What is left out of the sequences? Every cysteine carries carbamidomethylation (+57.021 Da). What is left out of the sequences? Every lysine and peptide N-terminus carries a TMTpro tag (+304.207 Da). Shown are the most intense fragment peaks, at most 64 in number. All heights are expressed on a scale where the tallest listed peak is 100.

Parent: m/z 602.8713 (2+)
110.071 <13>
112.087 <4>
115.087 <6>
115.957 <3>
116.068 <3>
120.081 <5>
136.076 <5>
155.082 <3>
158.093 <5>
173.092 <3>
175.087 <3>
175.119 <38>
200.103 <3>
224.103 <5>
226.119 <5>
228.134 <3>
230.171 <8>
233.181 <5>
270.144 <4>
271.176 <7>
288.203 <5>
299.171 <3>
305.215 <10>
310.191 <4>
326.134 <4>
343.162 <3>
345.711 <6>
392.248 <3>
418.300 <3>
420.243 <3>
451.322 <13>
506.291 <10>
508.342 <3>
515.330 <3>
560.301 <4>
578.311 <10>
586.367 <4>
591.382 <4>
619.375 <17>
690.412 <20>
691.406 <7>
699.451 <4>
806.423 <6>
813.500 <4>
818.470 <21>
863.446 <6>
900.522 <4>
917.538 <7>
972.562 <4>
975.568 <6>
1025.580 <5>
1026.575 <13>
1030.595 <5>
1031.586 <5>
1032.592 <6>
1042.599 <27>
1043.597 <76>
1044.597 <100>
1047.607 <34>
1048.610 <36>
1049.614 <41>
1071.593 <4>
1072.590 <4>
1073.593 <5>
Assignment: SNLAQVIR
How sure: 0.99
Modified residues: only the fixed ones | Chemical formula: C46[13C]7H94N14[15N]2O15 | Calculated mass: 1203.7260 Da | Mass error: +1.7 ppm | Matched intensity: 24% | Cleavages seen: 7 of 7 | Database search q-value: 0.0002 | From protein: Centrosomal protein of 131 kDa (CEP131, Q9UPN4) | Protein's organism: Homo sapiens | Residues the ladder does not order: none
Annotated peaks: 175.119 -> y(1), 818.470 -> b(5), 690.412 -> b(4), 619.375 -> b(3), 506.291 -> b(2), 305.215 -> cleaved tag, 917.538 -> b(6), 271.176 -> y(2)-NH3, 158.093 -> y(1)-NH3, 288.203 -> y(2), 813.500 -> y(7), 699.451 -> y(6), 112.087 -> imm(R-NH3), 586.367 -> y(5), 591.382 -> a(3), 299.171 -> NLA internal, 392.248 -> b(1), 515.330 -> y(4)

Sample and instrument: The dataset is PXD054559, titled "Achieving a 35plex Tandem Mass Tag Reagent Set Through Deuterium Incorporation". organism=Homo sapiens. Recorded for this sample: material: cells. The protease used was trypsin. Ions fragmented via HCD.